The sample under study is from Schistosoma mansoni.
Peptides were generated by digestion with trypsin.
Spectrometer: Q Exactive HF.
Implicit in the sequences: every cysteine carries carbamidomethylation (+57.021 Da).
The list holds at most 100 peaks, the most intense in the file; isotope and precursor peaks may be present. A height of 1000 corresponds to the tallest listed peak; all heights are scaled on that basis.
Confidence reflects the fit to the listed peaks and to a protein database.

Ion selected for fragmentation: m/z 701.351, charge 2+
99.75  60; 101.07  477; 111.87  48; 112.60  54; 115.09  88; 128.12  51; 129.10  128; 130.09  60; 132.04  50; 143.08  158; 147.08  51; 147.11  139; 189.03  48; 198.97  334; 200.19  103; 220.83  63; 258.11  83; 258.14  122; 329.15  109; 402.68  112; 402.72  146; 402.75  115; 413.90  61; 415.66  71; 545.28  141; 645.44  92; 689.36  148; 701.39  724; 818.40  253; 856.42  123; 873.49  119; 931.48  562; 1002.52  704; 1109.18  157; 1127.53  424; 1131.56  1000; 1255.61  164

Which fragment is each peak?
147.11: y1 +K | 689.36: y5 | 818.40: y6 +E | 931.48: y7 +I | 1002.52: y8 +A | 1131.56: y9 +E | 143.08: b2 +AA | 1127.53: b10 | 129.10: y1-H2O | 130.09: y1-NH3 | 258.14: y2-NH3 | 115.09: a2 | 258.11: internal QE | 329.15: internal AQE | 101.07: Imm-Q

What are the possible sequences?
1) AAQEAIEREEQK, probability 99%

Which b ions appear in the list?
b2 and b10.

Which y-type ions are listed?
y1, y5, y6, y7, y8 and y9.

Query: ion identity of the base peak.
mz=1131.56; ion=y9; description=the last 9 residues (EAIEREEQK), charge 1+

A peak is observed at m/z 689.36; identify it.
At m/z 689.36: y5, corresponding to the last 5 residues (REEQK), charge 1+.